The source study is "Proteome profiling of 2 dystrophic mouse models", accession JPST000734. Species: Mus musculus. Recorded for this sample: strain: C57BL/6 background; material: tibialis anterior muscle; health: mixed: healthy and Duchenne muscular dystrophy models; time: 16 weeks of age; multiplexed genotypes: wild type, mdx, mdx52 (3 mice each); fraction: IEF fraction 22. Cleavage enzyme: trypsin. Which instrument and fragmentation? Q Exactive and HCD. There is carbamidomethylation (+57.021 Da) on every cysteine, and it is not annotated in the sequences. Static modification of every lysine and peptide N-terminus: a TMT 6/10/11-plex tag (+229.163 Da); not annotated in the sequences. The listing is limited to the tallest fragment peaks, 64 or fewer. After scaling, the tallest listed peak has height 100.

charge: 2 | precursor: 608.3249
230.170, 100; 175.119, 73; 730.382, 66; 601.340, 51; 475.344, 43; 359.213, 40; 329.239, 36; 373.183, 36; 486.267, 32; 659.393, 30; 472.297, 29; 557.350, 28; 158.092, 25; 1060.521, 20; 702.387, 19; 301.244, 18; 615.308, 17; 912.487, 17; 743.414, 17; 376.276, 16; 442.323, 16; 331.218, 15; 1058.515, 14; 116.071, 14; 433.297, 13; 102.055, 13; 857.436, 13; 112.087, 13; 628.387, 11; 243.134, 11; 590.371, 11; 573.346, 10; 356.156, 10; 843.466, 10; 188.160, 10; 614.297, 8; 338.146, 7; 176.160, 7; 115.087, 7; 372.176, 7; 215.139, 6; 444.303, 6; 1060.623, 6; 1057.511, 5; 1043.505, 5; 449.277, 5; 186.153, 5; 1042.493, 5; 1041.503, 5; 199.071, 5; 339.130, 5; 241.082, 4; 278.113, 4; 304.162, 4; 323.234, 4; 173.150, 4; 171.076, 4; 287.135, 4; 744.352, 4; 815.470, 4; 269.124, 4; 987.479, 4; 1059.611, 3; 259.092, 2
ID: ELEEIS(-h2o)ER, 0.45 / ELEELS(-h2o)ER, 0.45
The I/L forms fit the peaks equally well.
Observed mass: 1214.635 Da
Peak identities for the leading candidate:
y1	175.119
y2	304.162
y3	373.183
y4	486.267
y5	615.308
y6	744.352
y7	857.436
b1	359.213
b2	472.297
b3	601.340
b4	730.382
b5	843.466
b6	912.487
y1-17	158.092
y2-17	287.135
y3-17	356.156
a1	331.218
a2	444.303
a3	573.346
a4	702.387
a5	815.470
internal S(-h2o)E-28	171.076
internal S(-h2o)E	199.071
internal LE-28	215.139
internal EE-18	241.082
internal LE	243.134
internal EE	259.092
internal LEE	372.176
Imm-E	102.055
Imm-R-17	112.087
tag ion	230.170